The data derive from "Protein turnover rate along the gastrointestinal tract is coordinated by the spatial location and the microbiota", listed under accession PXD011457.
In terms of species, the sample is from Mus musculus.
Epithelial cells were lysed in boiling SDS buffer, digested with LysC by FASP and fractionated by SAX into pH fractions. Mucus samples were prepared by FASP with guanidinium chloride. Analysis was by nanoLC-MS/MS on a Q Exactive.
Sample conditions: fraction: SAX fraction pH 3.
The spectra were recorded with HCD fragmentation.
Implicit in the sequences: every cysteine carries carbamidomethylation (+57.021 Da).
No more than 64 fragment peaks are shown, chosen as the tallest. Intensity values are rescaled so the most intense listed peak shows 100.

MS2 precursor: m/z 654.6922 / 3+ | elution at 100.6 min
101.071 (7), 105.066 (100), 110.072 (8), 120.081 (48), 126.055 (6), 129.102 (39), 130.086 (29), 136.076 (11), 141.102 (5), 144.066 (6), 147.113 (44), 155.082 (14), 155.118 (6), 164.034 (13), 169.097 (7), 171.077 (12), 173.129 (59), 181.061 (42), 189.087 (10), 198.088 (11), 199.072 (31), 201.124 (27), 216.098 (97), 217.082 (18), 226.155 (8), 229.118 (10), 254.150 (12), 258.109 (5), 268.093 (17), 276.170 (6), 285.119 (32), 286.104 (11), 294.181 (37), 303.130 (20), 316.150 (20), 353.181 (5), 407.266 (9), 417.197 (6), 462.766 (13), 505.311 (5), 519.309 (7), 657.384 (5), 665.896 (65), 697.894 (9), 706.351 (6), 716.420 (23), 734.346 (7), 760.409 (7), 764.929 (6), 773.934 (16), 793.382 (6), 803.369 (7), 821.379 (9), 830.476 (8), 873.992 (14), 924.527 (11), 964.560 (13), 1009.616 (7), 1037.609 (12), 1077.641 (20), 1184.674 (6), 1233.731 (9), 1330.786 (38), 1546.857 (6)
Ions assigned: 147.113: y1; 294.181: y2; 407.266: y3; 964.560: y8; 1077.641: y9; 1233.731: y11; 1330.786: y12; 665.896: y12^2; 716.420: y13^2; 1546.857: y14; 773.934: y14^2; 830.476: y15^2; 873.992: y16^2; 216.098: b2; 303.130: b3; 129.102: y1-H2O; 130.086: y1-NH3; 276.170: y2-H2O; 657.384: y12-NH3^2; 764.929: y14-H2O^2; 198.088: b2-H2O; 199.072: b2-NH3; 285.119: b3-H2O; 286.104: b3-NH3; 155.082: int. PG; 173.129: int. SI-CO; 189.087: int. DT-CO; 201.124: int. SI; 217.082: int. DT; 229.118: int. ID; 254.150: int. PGV; 316.150: int. SID; 417.197: int. SIDT; 101.071: immonium Q; 120.081: immonium F
Possible identities:
1) SQSIDTPGVISRVSQLFK | 0.99
PTMs: none | Chemical formula: C86H144N24O28 | Calculated mass: 1961.0582 Da | Cleavages seen: 11 of 17 | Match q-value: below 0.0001 | Residues whose order the peaks leave open: S1-Q2, G8-V9, S11-Q15